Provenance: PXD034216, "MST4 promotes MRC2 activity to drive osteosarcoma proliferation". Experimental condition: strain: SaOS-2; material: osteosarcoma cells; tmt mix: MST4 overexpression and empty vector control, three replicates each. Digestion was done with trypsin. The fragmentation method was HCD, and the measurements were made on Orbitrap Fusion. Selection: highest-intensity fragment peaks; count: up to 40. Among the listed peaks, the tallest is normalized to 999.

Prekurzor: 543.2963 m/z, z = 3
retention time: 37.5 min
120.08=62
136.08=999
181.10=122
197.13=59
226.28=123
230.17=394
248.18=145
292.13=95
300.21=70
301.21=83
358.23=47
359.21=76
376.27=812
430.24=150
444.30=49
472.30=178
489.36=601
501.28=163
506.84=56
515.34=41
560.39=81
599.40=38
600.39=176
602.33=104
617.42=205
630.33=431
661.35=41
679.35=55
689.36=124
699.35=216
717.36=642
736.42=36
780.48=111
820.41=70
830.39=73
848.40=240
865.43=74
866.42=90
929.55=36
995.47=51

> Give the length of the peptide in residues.
10 residues.

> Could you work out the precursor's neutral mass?
1626.867 Da, obtained as 3 × (m/z − 1.00728).

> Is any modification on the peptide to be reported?
Yes, a TMT 6/10/11-plex tag on the N-terminus and a TMT 6/10/11-plex tag on K10.

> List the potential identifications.
[+229.1629]-AEAESMYQIK[+229.1629], very high, 99%

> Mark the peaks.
{"376.27": "y1", "489.36": "y2", "617.42": "y3", "780.48": "y4", "301.21": "b1", "430.24": "b2", "501.28": "b3", "630.33": "b4", "717.36": "b5", "848.40": "b6", "600.39": "y3-NH3", "699.35": "b5-H2O", "830.39": "b6-H2O", "602.33": "a4", "689.36": "a5", "820.41": "a6", "292.13": "int YQ", "136.08": "imm(Y)", "230.17": "intact tag"}